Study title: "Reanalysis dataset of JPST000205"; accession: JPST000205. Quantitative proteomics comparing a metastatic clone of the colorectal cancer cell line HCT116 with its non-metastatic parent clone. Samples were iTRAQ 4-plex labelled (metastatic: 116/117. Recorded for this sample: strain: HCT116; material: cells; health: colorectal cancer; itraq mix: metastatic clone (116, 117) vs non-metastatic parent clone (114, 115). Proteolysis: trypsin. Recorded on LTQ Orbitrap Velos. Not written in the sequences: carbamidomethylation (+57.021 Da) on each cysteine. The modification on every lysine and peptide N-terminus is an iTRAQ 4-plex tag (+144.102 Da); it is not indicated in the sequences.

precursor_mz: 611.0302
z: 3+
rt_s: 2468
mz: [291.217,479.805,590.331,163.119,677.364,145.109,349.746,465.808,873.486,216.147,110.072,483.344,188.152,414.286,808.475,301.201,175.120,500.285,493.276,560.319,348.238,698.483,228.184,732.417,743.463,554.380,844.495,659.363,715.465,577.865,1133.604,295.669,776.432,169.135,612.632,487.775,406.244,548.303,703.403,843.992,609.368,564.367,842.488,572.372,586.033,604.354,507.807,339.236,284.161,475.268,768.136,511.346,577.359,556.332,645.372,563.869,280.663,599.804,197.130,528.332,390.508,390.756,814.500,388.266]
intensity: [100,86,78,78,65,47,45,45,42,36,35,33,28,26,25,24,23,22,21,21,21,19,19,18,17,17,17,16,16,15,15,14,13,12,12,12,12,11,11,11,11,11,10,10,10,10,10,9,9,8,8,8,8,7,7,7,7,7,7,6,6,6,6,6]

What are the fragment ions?
291.217 = y1 | 406.244 = y2 | 493.276 = y3 | 590.331 = y4 | 295.669 = y4^2 | 677.364 = y5 | 776.432 = y6 | 873.486 = y7 | 1133.604 = y9 | 703.403 = y10^2 | 808.475 = y12^2 | 216.147 = b1 | 698.483 = b4 | 349.746 = b4^2 | 479.805 = b6^2 | 528.332 = b7^2 | 577.865 = b8^2 | 475.268 = y3-18 | 188.152 = a1 | 169.135 = int(PV-28) | 197.130 = int(PV) | 284.161 = int(PVS) | 483.344 = int(PLK) | 743.463 = int(PLKPY) | 145.109 = tag ion

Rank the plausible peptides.
APLKPYPVSPSDK
P(correct): 99%

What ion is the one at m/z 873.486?
m/z 873.486 is y7: the last 7 residues (PVSPSDK), charge 1+.